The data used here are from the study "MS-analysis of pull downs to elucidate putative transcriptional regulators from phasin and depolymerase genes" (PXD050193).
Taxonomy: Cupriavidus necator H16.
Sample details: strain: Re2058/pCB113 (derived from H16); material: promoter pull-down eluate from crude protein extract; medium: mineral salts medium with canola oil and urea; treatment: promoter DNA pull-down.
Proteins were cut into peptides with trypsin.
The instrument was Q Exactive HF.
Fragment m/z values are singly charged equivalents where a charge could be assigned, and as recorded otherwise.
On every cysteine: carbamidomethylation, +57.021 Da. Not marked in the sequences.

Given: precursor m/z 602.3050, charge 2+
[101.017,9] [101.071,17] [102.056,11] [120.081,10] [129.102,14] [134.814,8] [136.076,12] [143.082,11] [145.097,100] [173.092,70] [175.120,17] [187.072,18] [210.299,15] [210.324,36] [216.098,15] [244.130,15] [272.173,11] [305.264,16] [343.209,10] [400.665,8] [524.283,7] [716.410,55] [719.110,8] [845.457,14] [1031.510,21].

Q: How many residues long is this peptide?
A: It has 11 residues.

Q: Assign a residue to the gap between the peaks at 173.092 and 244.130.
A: The match is alanine (A): gap 71.038, residue mass 71.037.

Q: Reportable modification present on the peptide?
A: The answer is no.

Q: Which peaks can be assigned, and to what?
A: 175.120: y1 +R | 272.173: y2 +P | 343.209: y3 +A | 716.410: y6 +PYL | 845.457: y7 +E | 1031.510: y9 +AD | 173.092: b2 +TA | 244.130: b3 +A | 145.097: a2 | 143.082: int AA | 187.072: int AD | 102.056: E immonium | 136.076: Y immonium

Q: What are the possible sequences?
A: TAADEPYLAPR
How sure: 99%

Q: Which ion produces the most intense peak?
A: Ion: a2. m/z: 145.097. Corresponds to the first 2 residues (TA), charge 1+, minus CO.